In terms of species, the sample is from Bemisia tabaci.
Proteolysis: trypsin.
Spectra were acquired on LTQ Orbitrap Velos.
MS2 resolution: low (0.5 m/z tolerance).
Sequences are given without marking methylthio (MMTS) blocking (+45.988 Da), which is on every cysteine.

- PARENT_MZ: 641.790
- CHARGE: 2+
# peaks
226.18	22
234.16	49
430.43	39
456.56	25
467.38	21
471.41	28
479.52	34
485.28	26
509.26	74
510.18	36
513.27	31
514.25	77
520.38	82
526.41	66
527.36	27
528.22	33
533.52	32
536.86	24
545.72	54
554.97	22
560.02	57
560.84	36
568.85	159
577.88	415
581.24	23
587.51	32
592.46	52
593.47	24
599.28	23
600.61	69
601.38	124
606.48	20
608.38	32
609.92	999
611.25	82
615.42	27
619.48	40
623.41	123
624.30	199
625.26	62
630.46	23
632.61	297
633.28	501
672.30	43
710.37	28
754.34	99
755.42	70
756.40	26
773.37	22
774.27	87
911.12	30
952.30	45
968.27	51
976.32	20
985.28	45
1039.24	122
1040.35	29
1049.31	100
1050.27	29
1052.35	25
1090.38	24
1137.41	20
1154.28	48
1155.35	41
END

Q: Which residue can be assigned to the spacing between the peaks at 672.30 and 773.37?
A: The spacing comes out at 101.07. That corresponds to threonine (T), residue mass 101.05.

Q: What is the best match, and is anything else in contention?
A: KDAGHYTM[Oxidation]ESK (firm, 99%)

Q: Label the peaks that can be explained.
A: 226.18 [b2-H2O], 234.16 [y2], 509.26 [b5], 520.38 [y9^2+], 568.85 [b10^2+ or y10-H2O^2+], 577.88 [y10^2+], 611.25 [y5], 632.61 [prec-H2O^2+], 672.30 [b6], 773.37 [b7], 774.27 [y6], 968.27 [y8], 1039.24 [y9], 1040.35 [y9 isotope], 1049.31 [b9], 1050.27 [b9 isotope], 1137.41 [y10-NH3], 1154.28 [y10], 1155.35 [y10 isotope]

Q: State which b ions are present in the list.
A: b5, b6, b7 and b9.

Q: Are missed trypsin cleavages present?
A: 1 missed, following K1.

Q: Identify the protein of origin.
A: Apolipophorins (BEMITA_LOCUS5570, A0A9P0F084), residues 1913 to 1923 (other genes whose proteins hold it: 1).